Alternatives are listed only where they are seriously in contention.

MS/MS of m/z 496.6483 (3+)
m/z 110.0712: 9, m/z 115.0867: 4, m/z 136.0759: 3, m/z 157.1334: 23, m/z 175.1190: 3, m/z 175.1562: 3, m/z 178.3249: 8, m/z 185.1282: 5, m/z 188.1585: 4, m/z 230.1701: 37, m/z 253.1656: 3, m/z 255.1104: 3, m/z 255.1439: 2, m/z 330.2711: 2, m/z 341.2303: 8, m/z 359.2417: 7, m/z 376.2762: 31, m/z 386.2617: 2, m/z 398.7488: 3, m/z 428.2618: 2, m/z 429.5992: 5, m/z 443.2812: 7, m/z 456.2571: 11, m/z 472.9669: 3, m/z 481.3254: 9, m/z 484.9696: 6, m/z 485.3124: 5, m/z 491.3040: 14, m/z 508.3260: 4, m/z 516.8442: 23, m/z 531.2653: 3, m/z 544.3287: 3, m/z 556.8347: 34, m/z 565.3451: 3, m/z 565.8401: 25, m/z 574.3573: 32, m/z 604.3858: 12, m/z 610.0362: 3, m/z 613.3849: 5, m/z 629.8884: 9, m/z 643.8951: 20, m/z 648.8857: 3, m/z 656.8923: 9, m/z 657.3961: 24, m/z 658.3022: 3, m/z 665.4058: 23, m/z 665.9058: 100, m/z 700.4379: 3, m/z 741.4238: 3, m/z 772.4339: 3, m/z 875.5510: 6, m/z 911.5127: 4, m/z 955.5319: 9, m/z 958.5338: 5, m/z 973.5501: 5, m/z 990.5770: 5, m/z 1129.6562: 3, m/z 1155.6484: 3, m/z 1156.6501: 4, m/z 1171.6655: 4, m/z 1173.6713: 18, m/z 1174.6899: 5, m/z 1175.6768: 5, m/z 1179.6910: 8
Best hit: ALRDAK(+229.16)LDK(+229.16)
Conf.: 99%
Elemental formula: C60[13C]8H120N16[15N]2O18; Calculated mass: 1486.9237 Da; Precursor error: -0.4 ppm; Intensity explained: 46%; Bonds covered: 8 of 8; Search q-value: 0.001; Residues the ladder does not order: none
Interpreted peaks:
m/z 110.0712: 9 = ?, m/z 115.0867: 4 = ?, m/z 136.0759: 3 = ?, m/z 157.1334: 23 = a2, m/z 175.1190: 3 = ?, m/z 175.1562: 3 = ?, m/z 178.3249: 8 = ?, m/z 185.1282: 5 = b2, m/z 188.1585: 4 = ?, m/z 230.1701: 37 = intact tag, m/z 253.1656: 3 = ?, m/z 255.1104: 3 = ?, m/z 255.1439: 2 = b5-H2O^2, m/z 330.2711: 2 = ?, m/z 341.2303: 8 = b3, m/z 359.2417: 7 = ?, m/z 376.2762: 31 = y1, m/z 386.2617: 2 = ?, m/z 398.7488: 3 = ?, m/z 428.2618: 2 = a4, m/z 429.5992: 5 = ?, m/z 443.2812: 7 = ?, m/z 456.2571: 11 = b4, m/z 472.9669: 3 = y8^3, m/z 481.3254: 9 = y4^2, m/z 484.9696: 6 = ?, m/z 485.3124: 5 = ?, m/z 491.3040: 14 = y2, m/z 508.3260: 4 = y5-NH3^2, m/z 516.8442: 23 = y5^2, m/z 531.2653: 3 = ?, m/z 544.3287: 3 = internal DAK(+229.16), m/z 556.8347: 34 = b8^2, m/z 565.3451: 3 = ?, m/z 565.8401: 25 = y6-NH3^2, m/z 574.3573: 32 = y6^2, m/z 604.3858: 12 = y3, m/z 610.0362: 3 = ?, m/z 613.3849: 5 = ?, m/z 629.8884: 9 = ?, m/z 643.8951: 20 = y7-NH3^2, m/z 648.8857: 3 = ?, m/z 656.8923: 9 = ?, m/z 657.3961: 24 = ?, m/z 658.3022: 3 = ?, m/z 665.4058: 23 = ?, m/z 665.9058: 100 = ?, m/z 700.4379: 3 = y8-NH3^2, m/z 741.4238: 3 = ?, m/z 772.4339: 3 = ?, m/z 875.5510: 6 = ?, m/z 911.5127: 4 = ?, m/z 955.5319: 9 = ?, m/z 958.5338: 5 = ?, m/z 973.5501: 5 = ?, m/z 990.5770: 5 = ?, m/z 1129.6562: 3 = ?, m/z 1155.6484: 3 = ?, m/z 1156.6501: 4 = ?, m/z 1171.6655: 4 = ?, m/z 1173.6713: 18 = ?, m/z 1174.6899: 5 = ?, m/z 1175.6768: 5 = ?, m/z 1179.6910: 8 = ?

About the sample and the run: The sample was sourced from Homo sapiens. Sample details: material: cultured cells. enzyme=trypsin. Which instrument and fragmentation? Orbitrap Fusion Lumos and HCD.